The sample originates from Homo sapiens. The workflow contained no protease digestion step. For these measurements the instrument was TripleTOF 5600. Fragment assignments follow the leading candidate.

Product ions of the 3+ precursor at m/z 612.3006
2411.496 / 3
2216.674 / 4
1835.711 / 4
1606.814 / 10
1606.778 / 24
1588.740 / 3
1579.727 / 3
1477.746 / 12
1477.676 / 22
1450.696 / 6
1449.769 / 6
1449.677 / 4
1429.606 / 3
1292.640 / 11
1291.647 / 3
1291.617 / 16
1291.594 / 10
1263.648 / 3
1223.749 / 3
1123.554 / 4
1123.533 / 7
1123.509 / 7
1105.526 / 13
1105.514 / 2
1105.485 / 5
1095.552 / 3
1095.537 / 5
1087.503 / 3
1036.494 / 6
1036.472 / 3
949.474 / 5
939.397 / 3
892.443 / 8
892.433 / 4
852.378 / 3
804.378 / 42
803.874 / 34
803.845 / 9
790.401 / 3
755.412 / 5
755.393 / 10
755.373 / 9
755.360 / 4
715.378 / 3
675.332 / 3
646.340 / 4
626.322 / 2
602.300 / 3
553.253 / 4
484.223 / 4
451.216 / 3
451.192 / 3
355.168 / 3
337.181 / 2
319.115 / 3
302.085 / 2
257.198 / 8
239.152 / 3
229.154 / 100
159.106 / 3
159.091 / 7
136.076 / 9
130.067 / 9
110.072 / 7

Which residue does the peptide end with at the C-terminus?
Leucine or isoleucine (L/I).

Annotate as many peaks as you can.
{"229.154": "y2", "755.393": "b6", "892.443": "b7", "949.474": "b8", "1036.494": "b9", "1123.533": "b10", "1291.617": "b12", "1477.676": "b13", "803.874": "b14^2", "1105.514": "b10-H2O", "553.253": "b10-H2O^2", "1588.740": "b14-H2O", "1095.537": "a10", "484.223": "int. PAWE", "110.072": "imm H", "159.091": "imm W", "804.378": "b14^2 13C"}

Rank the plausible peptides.
VPRSWEHGSSPAWEPL, probability 99%

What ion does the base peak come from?
The peak at m/z 229.154 is the ion y2, which here means the last 2 residues (PL), charge 1+.